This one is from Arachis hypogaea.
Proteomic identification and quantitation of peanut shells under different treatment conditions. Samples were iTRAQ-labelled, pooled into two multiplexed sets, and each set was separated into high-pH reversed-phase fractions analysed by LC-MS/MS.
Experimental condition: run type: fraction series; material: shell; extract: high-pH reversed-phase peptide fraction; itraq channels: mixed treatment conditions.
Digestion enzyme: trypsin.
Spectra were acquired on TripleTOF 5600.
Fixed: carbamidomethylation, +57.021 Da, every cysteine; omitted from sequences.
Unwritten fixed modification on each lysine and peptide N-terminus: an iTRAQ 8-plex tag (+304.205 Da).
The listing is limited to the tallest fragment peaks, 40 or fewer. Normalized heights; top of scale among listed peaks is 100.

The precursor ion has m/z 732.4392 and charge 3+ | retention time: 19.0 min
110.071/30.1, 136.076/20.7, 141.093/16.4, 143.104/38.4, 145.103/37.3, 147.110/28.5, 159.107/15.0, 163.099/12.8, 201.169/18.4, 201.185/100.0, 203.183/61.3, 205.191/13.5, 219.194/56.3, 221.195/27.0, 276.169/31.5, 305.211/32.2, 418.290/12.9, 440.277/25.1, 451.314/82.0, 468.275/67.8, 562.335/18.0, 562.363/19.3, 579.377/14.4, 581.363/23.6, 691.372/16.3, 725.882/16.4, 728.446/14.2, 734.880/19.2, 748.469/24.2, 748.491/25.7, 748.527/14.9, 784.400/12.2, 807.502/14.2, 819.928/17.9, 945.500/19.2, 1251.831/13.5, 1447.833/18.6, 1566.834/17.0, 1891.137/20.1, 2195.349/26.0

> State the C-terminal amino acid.
K, that is, lysine.

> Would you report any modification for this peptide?
None.

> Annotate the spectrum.
451.314 -> y(1), 748.491 -> y(4), 1251.831 -> y(6), 468.275 -> b(1), 581.363 -> b(2), 1447.833 -> b(7), 440.277 -> a(1), 136.076 -> Y immonium, 305.211 -> cleaved tag

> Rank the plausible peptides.
YLFTDAKPTVK
How sure: 99%

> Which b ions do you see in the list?
b1, b2 and b7.

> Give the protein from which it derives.
Subtilisin-like protease SBT1.7 (Ahy_A01g003473, A0A445ETI5), residues 459 to 469; number of other genes with the same peptide: 1.

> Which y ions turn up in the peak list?
y1, y4 and y6.

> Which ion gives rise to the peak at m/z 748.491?
For m/z 748.491, the assignment is y(4): the last 4 residues (PTVK), charge 1+.